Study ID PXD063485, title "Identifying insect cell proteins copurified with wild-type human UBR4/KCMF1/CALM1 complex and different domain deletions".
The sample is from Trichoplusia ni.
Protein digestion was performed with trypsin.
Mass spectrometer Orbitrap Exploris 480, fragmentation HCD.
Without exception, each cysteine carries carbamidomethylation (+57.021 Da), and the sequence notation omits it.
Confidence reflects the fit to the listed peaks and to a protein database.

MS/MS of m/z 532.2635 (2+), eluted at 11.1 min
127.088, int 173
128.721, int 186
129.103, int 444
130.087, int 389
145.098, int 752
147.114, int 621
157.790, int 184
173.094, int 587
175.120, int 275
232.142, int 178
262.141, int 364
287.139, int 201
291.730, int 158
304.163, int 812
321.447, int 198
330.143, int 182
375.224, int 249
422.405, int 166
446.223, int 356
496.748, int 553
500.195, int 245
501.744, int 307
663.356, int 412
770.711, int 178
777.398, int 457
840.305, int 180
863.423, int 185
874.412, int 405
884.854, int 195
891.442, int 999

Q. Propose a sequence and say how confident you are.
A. ATNNCKLDK, firm

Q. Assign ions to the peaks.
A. y1-H2O (129.103) | y1-NH3 (130.087) | a2 (145.098) | y1 (147.114) | b2 (173.094) | y2 (262.141) | b3 (287.139) | internal-TNN (330.143) | y3 (375.224) | y7++ (446.223) | y8++ (496.748) | y5 (663.356) | y6 (777.398) | y7-NH3 (874.412) | y7 (891.442)

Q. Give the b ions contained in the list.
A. b2 and b3.

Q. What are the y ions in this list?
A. y1, y2, y3, y5, y6, y7 and y8.

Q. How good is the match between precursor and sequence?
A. Computed m/z 532.2637, giving -0.3 ppm error.

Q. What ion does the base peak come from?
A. The annotation at m/z 891.442 is y7, which stands for the last 7 residues (NNCKLDK), charge 1+.